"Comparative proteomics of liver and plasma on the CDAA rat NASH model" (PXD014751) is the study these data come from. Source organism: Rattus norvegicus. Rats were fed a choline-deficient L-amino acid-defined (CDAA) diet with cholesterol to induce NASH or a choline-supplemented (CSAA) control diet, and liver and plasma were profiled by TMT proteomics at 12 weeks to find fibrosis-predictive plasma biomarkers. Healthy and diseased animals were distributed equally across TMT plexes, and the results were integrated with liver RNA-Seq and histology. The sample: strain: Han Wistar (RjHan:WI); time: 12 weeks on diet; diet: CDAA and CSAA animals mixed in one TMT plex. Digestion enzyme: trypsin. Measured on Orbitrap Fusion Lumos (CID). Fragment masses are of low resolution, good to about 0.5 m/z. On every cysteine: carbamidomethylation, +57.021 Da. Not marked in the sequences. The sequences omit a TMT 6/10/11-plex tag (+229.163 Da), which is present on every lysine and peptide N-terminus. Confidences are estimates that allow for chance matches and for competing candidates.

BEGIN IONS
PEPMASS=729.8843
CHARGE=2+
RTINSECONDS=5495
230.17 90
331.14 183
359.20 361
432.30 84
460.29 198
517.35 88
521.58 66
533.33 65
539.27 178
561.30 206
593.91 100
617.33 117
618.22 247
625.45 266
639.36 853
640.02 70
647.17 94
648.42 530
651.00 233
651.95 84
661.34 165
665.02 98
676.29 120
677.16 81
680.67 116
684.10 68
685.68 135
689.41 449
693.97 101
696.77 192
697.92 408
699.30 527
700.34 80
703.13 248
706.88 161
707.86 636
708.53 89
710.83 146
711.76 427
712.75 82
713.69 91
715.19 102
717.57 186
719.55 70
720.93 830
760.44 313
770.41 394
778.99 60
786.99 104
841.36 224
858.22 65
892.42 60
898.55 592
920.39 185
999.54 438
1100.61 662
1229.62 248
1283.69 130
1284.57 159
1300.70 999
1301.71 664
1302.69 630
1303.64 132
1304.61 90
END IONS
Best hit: ETTGAACKY
Reliability: 99%
Lower-ranked matches: n/a
Elemental formula: C57[13C]8H105N13[15N]2O20S; Matched intensity: 46%; Bond coverage: 8 of 8; Source protein: Glutathione S-transferase kappa 1 (Gstk1, P24473); Organism: Rattus norvegicus; Neutral mass: 1457.754 Da; Cleavage: one end was not made by the enzyme; Order not fixed by the main ion series: none
Labelled peaks: 639.36 b8 2+; 720.93 prec-H2O 2+; 1100.61 y8; 898.55 y6; 699.30 y3; 689.41 b5; 999.54 y7; 770.41 y4; 359.20 b1; 760.44 b6; 618.22 b4; 841.36 y5; 561.30 b3; 460.29 b2; 920.39 b7; 331.14 a1; 539.27 y2; 661.34 a5; 432.30 a2; 700.34 y3 13C; 533.33 a3; 892.42 a7